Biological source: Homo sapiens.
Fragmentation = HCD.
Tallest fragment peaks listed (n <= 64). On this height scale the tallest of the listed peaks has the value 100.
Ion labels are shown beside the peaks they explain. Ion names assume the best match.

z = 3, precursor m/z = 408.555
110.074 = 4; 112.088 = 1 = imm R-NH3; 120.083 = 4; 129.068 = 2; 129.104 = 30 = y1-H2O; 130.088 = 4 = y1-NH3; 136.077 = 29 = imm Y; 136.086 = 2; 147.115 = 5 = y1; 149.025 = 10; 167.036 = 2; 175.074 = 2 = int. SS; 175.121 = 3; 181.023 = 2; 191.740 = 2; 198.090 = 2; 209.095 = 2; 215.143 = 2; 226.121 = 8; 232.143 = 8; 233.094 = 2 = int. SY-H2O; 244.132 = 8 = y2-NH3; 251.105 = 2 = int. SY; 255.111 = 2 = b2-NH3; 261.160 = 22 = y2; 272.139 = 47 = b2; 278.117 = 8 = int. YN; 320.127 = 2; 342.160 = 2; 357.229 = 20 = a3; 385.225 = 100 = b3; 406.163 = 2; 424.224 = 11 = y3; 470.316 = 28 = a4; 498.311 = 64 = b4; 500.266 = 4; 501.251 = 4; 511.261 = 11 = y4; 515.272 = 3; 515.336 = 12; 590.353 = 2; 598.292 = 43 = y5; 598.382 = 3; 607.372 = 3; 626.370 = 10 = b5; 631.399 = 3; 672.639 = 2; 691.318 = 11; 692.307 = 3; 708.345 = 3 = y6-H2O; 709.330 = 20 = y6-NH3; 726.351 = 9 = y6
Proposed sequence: RDLLQSSYNK
Conf.: very strong
Modifications: none | Molecular formula: C52H86N16O18 | Theoretical neutral mass: 1222.6306 Da | Bonds covered: 8 of 9 | Protein's organism: Homo sapiens | Precursor neutral mass: 1222.643 Da